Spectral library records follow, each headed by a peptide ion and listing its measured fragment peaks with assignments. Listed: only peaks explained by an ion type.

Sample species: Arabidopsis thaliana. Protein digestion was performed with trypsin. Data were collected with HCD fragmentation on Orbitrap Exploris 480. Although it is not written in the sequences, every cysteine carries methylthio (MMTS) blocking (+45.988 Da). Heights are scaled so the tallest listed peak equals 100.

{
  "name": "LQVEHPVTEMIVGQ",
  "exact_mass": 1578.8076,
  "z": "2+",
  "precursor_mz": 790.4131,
  "peak_list": [[129.0662,4,"y1-H2O"],[129.1026,12,"int(VG-CO)"],[130.0503,37,"y1-NH3"],[147.0769,84,"y1"],[157.0978,4,"int(VG)"],[185.1658,7,"int(IV-CO)"],[186.0878,9,"y2-H2O"],[187.0719,54,"y2-NH3"],[197.1294,3,"int(PV)"],[201.1248,3,"int(VT)"],[204.0986,100,"y2"],[213.1607,5,"int(IV)"],[225.1244,3,"b2-NH3"],[231.0988,2,"int(TE)"],[242.1509,18,"b2"],[267.1102,2,"int(EH)"],[270.1826,4,"int(IVG)"],[286.1415,3,"y3-NH3"],[303.1674,27,"y3"],[341.2198,6,"b3"],[362.1396,3,"int(TEM)"],[366.1784,5,"int(VEH)"],[416.2521,2,"y4"],[427.2190,4,"int(PVTE)"],[443.7438,2,"b8-H2O^2"],[470.2620,4,"b4"],[475.2268,2,"int(TEMI)"],[508.2651,4,"b9-H2O^2"],[517.2716,14,"b9^2"],[558.2593,8,"int(PVTEM)"],[579.3273,16,"a5"],[582.7905,5,"b10^2"],[607.3214,37,"b5"],[671.3453,6,"int(PVTEMI)"],[676.3800,2,"a6"],[704.3775,4,"b6"],[775.4508,3,"a7"],[803.4445,14,"b7"],[904.4905,6,"b8"],[1005.5389,3,"a9"],[1033.5348,57,"b9"],[1136.5825,11,"a10"],[1146.5665,4,"b10-H2O"],[1164.5757,92,"b10"],[1249.6650,10,"a11"],[1277.6591,52,"b11"],[1348.7421,2,"a12"],[1376.7253,18,"b12"],[1433.7572,4,"b13"]]
}
Conf.: very strong